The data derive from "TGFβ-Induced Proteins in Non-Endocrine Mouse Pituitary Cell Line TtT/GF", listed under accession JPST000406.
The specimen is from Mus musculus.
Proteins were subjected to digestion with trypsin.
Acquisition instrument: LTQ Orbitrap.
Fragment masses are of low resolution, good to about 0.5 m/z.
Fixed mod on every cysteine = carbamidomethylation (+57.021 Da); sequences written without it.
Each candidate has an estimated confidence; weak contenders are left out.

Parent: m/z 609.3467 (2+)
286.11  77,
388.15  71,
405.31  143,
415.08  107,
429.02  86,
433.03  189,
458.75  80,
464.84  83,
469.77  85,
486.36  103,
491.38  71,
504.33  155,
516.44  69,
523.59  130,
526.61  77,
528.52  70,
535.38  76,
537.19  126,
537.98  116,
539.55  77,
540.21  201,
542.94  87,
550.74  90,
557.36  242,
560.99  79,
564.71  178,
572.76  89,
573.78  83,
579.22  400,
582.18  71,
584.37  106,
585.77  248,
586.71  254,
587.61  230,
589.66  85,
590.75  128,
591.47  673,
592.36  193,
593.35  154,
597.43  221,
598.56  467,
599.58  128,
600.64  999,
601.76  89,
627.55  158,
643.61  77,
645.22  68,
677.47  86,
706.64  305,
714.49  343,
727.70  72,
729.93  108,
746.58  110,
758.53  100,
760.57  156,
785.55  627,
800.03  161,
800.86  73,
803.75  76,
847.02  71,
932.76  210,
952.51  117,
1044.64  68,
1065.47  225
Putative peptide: GDLFASTFLIK[+6.0201], confident
Modified residues: a heavy SILAC label on K11
Chemical formula: C52[13C]6H90N12O16
Precursor mass error: -0.9 ppm
Protein match: Rabankyrin-5 (Ankfy1, Q810B6)
Organism: Mus musculus
Precursor neutral mass: 1216.679 Da
Stretches of unproven order: G1-D2, F8-L9
Peaks accounted for: 286.11 [b3] | 405.31 [a4] | 433.03 [b4] | 486.36 [b5-H2O] | 504.33 [b5] | 523.59 [y9^2] | 526.61 [y4] | 591.47 [b6] | 592.36 [b6 iso1] | 600.64 [prec-H2O^2] | 627.55 [y5] | 714.49 [y6] | 785.55 [y7] | 932.76 [y8] | 952.51 [b9] | 1065.47 [b10]